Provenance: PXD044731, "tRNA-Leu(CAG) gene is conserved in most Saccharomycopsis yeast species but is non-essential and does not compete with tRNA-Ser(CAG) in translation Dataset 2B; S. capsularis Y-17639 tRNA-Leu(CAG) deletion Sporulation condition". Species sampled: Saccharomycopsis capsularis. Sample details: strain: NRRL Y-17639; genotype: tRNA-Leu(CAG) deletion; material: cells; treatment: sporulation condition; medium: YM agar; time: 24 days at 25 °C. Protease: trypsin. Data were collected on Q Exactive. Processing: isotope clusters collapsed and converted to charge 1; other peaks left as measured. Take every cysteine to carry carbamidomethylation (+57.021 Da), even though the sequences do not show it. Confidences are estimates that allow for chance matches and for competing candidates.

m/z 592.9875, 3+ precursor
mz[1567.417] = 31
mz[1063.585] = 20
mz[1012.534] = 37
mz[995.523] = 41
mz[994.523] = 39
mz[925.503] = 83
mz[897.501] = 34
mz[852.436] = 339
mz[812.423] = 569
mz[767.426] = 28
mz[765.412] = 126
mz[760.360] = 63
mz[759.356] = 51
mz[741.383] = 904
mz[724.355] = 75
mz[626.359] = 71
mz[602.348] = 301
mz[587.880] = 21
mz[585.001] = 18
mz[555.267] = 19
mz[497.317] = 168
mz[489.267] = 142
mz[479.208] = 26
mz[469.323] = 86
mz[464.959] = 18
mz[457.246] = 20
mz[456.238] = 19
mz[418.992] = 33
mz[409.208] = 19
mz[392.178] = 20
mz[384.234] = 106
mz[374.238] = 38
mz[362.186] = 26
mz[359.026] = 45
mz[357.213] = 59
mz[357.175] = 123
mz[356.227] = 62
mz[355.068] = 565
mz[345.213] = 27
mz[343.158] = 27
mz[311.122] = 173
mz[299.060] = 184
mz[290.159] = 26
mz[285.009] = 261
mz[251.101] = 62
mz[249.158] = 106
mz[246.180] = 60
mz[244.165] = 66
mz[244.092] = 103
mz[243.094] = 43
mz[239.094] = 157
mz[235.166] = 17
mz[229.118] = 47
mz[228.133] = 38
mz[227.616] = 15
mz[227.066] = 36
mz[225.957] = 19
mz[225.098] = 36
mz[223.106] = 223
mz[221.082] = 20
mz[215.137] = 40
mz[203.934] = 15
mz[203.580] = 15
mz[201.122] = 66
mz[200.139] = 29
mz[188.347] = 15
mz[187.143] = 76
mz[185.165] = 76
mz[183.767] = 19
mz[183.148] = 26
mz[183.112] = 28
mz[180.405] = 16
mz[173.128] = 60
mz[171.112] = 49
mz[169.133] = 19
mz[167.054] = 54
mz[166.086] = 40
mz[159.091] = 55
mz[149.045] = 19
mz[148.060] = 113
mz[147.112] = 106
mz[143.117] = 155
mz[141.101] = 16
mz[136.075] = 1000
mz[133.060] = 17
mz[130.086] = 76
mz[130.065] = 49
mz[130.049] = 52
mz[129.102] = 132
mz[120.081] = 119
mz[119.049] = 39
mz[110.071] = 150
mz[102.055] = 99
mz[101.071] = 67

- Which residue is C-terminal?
  K (lysine).

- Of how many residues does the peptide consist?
  A total of 15 residues.

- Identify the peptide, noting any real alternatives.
  RLNIEDALSYLDQVK [confident]

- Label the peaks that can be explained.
  101.071 Imm-Q, 102.055 Imm-E, 129.102 y1-H2O, 130.086 y1-NH3, 136.075 Imm-Y, 147.112 y1, 173.128 int. LS-CO, 183.112 int. LS-H2O, 200.139 int. LN-CO, 201.122 int. LS, 223.106 int. SY-CO, 228.133 int. LN, 229.118 int. LD, 244.092 int. DQ, 246.180 y2, 251.101 int. SY, 343.158 int. DQV, 356.227 y3-H2O, 357.175 int. NIE, 357.213 y3-NH3, 374.238 y3, 384.234 b3, 392.178 int. YLD, 469.323 a4, 479.208 int. SYLD, 489.267 y4, 497.317 b4, 602.348 y5, 626.359 b5, 724.355 b6-NH3, 741.383 b6, 765.412 y6, 812.423 b7, 852.436 y7, 925.503 b8, 994.523 b9-H2O, 995.523 b9-H2O isotope, 1012.534 b9

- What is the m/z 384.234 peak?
  Assignment for m/z 384.234: b3, i.e. the first 3 residues (RLN), charge 1+.

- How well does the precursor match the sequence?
  Against the calculated m/z of 592.9879, the error is -0.6 ppm.

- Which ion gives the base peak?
  You are looking at Imm-Y at m/z 136.075, which corresponds to the immonium ion of tyrosine.